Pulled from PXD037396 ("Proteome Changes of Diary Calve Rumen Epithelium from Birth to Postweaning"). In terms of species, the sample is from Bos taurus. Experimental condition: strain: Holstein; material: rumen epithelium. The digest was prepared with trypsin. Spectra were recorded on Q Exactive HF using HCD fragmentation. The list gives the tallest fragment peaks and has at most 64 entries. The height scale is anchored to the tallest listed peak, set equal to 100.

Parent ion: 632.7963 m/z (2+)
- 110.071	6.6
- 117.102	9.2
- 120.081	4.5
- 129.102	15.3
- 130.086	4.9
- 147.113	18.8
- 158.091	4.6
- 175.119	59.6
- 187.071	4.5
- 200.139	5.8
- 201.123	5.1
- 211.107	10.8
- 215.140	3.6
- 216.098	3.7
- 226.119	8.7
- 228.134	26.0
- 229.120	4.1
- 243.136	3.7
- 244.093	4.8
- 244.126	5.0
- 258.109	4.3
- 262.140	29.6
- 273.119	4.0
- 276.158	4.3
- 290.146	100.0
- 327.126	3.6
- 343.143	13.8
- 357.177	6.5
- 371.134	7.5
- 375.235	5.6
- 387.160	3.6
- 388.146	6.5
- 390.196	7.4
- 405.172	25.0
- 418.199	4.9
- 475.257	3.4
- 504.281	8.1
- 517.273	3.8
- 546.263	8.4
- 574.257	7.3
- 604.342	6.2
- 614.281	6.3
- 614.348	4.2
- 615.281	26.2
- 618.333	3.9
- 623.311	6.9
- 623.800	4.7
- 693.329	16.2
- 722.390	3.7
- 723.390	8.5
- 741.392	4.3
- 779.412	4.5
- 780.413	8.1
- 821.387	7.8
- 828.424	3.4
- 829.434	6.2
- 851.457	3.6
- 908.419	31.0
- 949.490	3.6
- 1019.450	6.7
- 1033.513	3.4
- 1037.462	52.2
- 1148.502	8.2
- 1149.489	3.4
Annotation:
- imm F, 120.081
- y1-NH3, 158.091
- y1, 175.119
- a2, 200.139
- b2-NH3, 211.107
- int. SQ, 216.098
- b2, 228.134
- int. QD, 244.093
- int. QE, 258.109
- y2-NH3, 273.119
- y2, 290.146
- b3, 357.177
- y3, 418.199
- y4, 546.263
- y9-H2O 2+, 574.257
- precursor-H2O 2+, 623.800
- y5, 693.329
- y6, 821.387
- y7, 908.419
- y8-H2O, 1019.450
- y8, 1037.462
- y9-NH3, 1148.502
Candidates: {"VQESQFQQDR": "99%"}
Calculated monoisotopic mass: 1263.5844 Da
Cleavages seen: 8 of 9
Protein match: Trichohyalin (TCHH, A0A3Q1LZM5)
Residues: 669-678
Organism: Bos taurus
Neutral mass: 1263.578 Da